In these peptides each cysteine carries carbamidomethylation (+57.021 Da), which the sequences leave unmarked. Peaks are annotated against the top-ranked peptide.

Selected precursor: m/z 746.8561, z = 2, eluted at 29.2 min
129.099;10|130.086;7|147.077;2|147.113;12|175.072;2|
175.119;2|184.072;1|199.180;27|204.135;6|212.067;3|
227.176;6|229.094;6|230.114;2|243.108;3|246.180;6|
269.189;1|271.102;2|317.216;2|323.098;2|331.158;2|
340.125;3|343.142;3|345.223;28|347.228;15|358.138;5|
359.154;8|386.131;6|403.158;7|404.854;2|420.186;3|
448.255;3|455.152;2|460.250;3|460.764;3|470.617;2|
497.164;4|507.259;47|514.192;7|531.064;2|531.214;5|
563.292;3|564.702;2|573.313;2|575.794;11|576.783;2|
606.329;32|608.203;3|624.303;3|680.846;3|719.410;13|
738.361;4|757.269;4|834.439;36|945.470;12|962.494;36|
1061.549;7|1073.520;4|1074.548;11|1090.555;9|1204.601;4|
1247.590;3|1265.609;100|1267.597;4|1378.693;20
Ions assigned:
130.086,y1-17
147.077,a2
147.113,y1
175.072,b2
229.094,NN internal
243.108,NQ internal
246.180,y2
271.102,b3-18
347.228,y3
386.131,b4-17
403.158,b4
507.259,y4
514.192,b5-17
531.214,b5
606.329,y5
719.410,y6
757.269,b7-17
834.439,y7
945.470,y8-17
962.494,y8
1073.520,y9-17
1090.555,y9
1204.601,y10
Plausible peptides:
1. SSNNQQDIVCTVK: confident, 99%
PTMs: only the fixed ones | Precursor error: -0.7 ppm | Explained intensity: 47% | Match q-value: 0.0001 | Protein's organism: Plasmodium falciparum | Neutral mass: 1491.698 Da | Residues the ladder does not order: none

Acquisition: Species: Plasmodium falciparum 3D7. Sample conditions: strain: 3D7; material: schizont-stage parasites (saponin-lysed infected erythrocytes); treatment: vehicle (DMSO); time: 11 hours labelling, 34 to 45 hours post-invasion; medium: RPMI 1640 with Albumax II; extract: YnMyr-labelled proteins, neutravidin enriched. Proteins were subjected to digestion with trypsin. The spectra were recorded on Q Exactive.